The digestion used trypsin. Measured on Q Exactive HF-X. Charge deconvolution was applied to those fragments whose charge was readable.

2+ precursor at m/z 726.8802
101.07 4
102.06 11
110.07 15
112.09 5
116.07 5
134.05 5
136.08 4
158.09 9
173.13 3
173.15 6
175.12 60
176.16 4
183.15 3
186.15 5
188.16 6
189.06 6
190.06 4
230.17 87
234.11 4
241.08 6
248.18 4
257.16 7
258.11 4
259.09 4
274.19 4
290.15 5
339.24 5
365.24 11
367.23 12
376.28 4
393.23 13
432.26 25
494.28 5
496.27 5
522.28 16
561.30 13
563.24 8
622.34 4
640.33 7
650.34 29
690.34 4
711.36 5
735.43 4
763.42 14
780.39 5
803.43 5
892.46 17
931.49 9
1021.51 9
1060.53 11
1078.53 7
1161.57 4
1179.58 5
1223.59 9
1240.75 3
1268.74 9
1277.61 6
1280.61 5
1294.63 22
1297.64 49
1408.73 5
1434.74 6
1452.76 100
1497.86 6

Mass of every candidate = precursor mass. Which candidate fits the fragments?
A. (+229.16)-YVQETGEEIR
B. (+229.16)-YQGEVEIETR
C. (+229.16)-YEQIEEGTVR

Choice C, (+229.16)-YEQIEEGTVR. Matched b and y ions per candidate: 3 for A, 3 for B and 16 for C.

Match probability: 99%
Identified fragments:
y1 175.12
y2 274.19
y4 432.26
y5 561.30
y6 690.34
y7 803.43
y8 931.49
y9 1060.53
b1 393.23
b2 522.28
b3 650.34
b4 763.42
b5 892.46
b6 1021.51
b7 1078.53
b8 1179.58
y1-NH3 158.09
y2-NH3 257.16
b8-H2O 1161.57
a1 365.24
a2 494.28
a3 622.34
a4 735.43
prec 1452.76
imm Q 101.07
imm E 102.06
imm R-NH3 112.09
imm Y 136.08
tag ion 230.17